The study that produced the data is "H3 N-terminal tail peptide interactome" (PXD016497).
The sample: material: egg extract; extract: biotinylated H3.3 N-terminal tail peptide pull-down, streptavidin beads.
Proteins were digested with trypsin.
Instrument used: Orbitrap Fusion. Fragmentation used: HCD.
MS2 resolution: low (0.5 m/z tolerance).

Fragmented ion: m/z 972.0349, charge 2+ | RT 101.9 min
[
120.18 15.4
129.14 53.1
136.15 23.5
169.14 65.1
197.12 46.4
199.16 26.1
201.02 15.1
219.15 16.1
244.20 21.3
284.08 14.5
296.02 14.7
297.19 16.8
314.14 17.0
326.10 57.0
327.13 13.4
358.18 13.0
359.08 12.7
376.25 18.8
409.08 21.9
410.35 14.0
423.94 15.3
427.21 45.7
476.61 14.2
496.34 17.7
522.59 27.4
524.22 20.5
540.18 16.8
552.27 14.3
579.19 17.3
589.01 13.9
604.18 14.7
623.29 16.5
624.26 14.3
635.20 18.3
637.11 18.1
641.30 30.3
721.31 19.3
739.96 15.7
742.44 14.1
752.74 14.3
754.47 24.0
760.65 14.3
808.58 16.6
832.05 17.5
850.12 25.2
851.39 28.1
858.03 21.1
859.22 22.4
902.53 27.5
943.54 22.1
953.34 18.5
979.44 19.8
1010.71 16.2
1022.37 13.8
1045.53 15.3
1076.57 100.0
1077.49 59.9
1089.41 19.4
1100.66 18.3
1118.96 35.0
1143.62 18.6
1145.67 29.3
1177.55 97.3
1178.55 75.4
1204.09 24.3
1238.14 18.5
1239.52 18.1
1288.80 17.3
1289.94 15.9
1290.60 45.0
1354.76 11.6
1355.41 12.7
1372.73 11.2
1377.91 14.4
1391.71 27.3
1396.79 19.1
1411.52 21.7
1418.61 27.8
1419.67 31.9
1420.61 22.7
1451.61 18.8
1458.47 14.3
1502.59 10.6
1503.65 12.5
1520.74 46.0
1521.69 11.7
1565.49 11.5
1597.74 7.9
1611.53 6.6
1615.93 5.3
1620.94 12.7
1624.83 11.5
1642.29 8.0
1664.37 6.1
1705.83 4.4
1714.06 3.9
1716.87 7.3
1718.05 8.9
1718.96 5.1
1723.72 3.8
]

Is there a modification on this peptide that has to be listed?
Negative.

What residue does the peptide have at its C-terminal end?
Arginine [R].

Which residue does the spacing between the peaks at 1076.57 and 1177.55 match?
Between the peaks lies a gap of 100.98, matching threonine (T), for which the residue mass is 101.05.

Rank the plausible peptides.
#1 LIPVETLTPENVLYWR [very high]

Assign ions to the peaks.
1076.57	y8
1177.55	y9
1178.55	y9 iso1
1077.49	y8 iso1
1520.74	y12
1290.60	y10
1419.67	b13
1391.71	y11
199.16	a2
136.15	imm. Y
1420.61	b13 iso1
524.22	y3
979.44	y7
552.27	b5
1521.69	y12 iso1
1718.05	y14 iso1
1716.87	y14

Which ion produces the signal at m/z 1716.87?
The peak at m/z 1716.87 is the ion y14, which here means the last 14 residues (PVETLTPENVLYWR), charge 1+.

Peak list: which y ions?
y3, y7, y8, y9, y10, y11, y12 and y14.